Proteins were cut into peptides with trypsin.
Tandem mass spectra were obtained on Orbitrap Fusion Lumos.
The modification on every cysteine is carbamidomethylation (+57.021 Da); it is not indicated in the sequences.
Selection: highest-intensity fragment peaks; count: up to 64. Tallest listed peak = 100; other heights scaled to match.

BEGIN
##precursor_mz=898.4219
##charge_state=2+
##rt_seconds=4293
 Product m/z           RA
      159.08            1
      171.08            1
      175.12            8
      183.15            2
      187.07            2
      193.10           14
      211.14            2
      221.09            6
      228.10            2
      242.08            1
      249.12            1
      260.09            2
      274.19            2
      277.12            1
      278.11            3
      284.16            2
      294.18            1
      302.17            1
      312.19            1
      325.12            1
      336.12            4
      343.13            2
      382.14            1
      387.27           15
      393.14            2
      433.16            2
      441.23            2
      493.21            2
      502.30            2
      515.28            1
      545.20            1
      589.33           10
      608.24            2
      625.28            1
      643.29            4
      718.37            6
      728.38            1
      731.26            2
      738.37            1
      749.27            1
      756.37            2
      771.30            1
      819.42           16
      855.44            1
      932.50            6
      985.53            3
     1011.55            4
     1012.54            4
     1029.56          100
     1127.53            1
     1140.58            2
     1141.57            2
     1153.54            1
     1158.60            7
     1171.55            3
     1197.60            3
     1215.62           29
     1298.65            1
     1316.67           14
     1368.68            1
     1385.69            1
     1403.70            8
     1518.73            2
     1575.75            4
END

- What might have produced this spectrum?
  GYGDSTGEPLTESDLVR
P(correct): 99%

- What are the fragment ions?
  [(159.08, "int(TG)"), (175.12, "y_1+"), (183.15, "int(PL-CO)"), (187.07, "int(GE)"), (193.10, "a_2+"), (211.14, "int(PL)"), (221.09, "b_2+"), (242.08, "int(GDS-H2O)"), (260.09, "int(GDS)"), (274.19, "y_2+"), (278.11, "b_3+"), (294.18, "int(PLT-H2O)"), (312.19, "int(PLT)"), (336.12, "int(YGD)"), (387.27, "y_3+"), (393.14, "b_4+"), (433.16, "int(TESD)"), (441.23, "int(EPLT)"), (502.30, "y_4+"), (515.28, "y_9++"), (589.33, "y_5+"), (643.29, "int(PLTESD)"), (718.37, "y_6+"), (749.27, "b_8-H2O+"), (819.42, "y_7+"), (932.50, "y_8+"), (1011.55, "y_9-H2O+"), (1012.54, "y_9-NH3+"), (1029.56, "y_9+"), (1140.58, "y_10-H2O+"), (1141.57, "y_10-NH3+"), (1158.60, "y_10+"), (1197.60, "y_11-H2O+"), (1215.62, "y_11+"), (1298.65, "y_12-H2O+"), (1316.67, "y_12+"), (1385.69, "y_13-H2O+"), (1403.70, "y_13+"), (1518.73, "y_14+"), (1575.75, "y_15+")]

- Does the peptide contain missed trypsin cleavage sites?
  Zero missed sites.

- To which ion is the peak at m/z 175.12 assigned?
  Peak at m/z 175.12, assigned y_1+: the last residue (R), charge 1+.

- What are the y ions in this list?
  y1, y2, y3, y4, y5, y6, y7, y8, y9, y10, y11, y12, y13, y14 and y15.